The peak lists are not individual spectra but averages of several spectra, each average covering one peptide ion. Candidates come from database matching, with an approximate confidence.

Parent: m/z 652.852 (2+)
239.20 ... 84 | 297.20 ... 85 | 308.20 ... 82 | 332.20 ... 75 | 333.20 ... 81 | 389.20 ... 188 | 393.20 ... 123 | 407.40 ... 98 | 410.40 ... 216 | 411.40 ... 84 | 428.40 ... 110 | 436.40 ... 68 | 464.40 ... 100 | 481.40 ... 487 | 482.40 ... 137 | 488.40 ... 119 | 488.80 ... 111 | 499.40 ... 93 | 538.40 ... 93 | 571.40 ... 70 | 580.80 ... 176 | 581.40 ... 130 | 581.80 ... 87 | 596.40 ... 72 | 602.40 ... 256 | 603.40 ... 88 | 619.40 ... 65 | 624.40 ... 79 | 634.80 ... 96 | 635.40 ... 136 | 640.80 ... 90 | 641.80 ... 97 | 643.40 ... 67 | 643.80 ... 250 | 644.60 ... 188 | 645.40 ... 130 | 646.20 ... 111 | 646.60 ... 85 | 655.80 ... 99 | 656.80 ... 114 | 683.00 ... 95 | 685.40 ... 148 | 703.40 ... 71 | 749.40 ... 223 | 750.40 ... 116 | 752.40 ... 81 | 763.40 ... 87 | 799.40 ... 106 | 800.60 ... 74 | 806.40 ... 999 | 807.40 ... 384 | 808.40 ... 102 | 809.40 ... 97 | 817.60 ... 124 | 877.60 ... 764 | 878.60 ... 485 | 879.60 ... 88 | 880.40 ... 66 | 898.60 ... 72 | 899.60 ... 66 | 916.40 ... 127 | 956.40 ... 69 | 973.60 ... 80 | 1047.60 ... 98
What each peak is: {"y3": 332.20, "y4": 389.20, "y5": 488.40, "y6": 602.40, "y7": 749.40, "y8": 806.40, "y9": 877.60, "y11": 1047.60, "y13(2+)": 624.40, "b5": 428.40, "b6": 499.40, "b8": 703.40, "b9": 817.60, "b10": 916.40, "b4-H2O": 297.20, "b5-H2O": 410.40, "b6-H2O": 481.40, "b7-H2O": 538.40, "b8-H2O": 685.40, "b9-H2O": 799.40, "b10-H2O": 898.60, "b11-NH3": 956.40, "parent-H2O(2+)": 643.80, "b5-H2O M+1": 411.40, "b6-H2O M+1": 482.40, "y6 M+1": 603.40, "y7 M+1": 750.40, "y8 M+1": 807.40, "y9 M+1": 878.60}
Candidate sequences:
1. GSIGIAGFNVGGQK | 0.99
Modifications: none
Chemical formula: C57H93N17O18
Matched intensity: 64%
Bond coverage: 9 of 13
Order taken from the database: S2-I3, G4-I5, G12-K14

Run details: The sample was obtained from Danio rerio. Fragmentation used: CID. Low-resolution MS/MS; allow 0.5 m/z on fragment masses.